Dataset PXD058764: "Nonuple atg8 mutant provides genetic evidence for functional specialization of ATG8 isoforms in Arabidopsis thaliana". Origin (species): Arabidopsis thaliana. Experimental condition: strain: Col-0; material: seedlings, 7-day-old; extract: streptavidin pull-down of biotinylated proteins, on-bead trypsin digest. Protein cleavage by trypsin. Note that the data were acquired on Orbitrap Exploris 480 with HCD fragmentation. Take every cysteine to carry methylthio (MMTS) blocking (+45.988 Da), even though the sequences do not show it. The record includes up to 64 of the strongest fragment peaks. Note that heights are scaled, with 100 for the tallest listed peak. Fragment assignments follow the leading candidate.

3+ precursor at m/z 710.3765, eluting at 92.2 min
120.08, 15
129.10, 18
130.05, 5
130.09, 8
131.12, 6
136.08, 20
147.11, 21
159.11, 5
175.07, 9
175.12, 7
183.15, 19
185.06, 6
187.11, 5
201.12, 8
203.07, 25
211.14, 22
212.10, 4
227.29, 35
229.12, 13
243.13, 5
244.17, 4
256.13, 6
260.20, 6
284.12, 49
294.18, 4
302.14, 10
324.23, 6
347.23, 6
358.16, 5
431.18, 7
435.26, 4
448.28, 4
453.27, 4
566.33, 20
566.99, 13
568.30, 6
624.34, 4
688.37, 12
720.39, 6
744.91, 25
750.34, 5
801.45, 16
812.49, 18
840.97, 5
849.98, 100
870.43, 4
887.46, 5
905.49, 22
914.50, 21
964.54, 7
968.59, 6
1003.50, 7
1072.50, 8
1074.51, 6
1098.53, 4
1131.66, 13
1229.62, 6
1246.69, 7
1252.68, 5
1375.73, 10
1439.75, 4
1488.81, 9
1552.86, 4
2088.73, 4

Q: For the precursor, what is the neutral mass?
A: (m/z − 1.00728) × 3 = 2128.108 Da.

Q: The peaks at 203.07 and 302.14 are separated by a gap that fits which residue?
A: A difference of 99.07 is observed; it matches valine (V), residue mass 99.07.

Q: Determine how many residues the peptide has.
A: Residues: 19.

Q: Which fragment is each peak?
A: y1+ +K 147.11, y2+ +L 260.20, y3+ +S 347.23, y4+ +T 448.28, y8+ 812.49, y9+ +R 968.59, y10+ +Y 1131.66, y10++ 566.33, y11+ +D 1246.69, y12+ +E 1375.73, y12++ 688.37, y13+ +L 1488.81, y13++ 744.91, y14++ +L 801.45, y15++ +P 849.98, y16++ +E 914.50, b2+ +DS 203.07, b3+ +V 302.14, b4+ +E 431.18, y1-H2O+ 129.10, y1-NH3+ 130.09, y15-H2O++ 840.97, y16-H2O++ 905.49, b2-H2O+ 185.06, b3-H2O+ 284.12, a2+ 175.07, int SV-CO 159.11, int PL-CO 183.15, int SV 187.11, int SL 201.12, int PL 211.14, int VE 229.12, int LE 243.13, int PLL 324.23, int LED 358.16, int EPLL 453.27, int PLLED 568.30, immonium Y 136.08

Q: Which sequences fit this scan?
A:
  DSVEPLLEDYRPPGITSLK	99%

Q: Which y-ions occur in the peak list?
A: y1, y2, y3, y4, y8, y9, y10, y11, y12, y13, y14, y15 and y16.

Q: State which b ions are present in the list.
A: b2, b3 and b4.

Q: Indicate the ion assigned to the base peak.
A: m/z 849.98 is y15++: the last 15 residues (PLLEDYRPPGITSLK), charge 2+.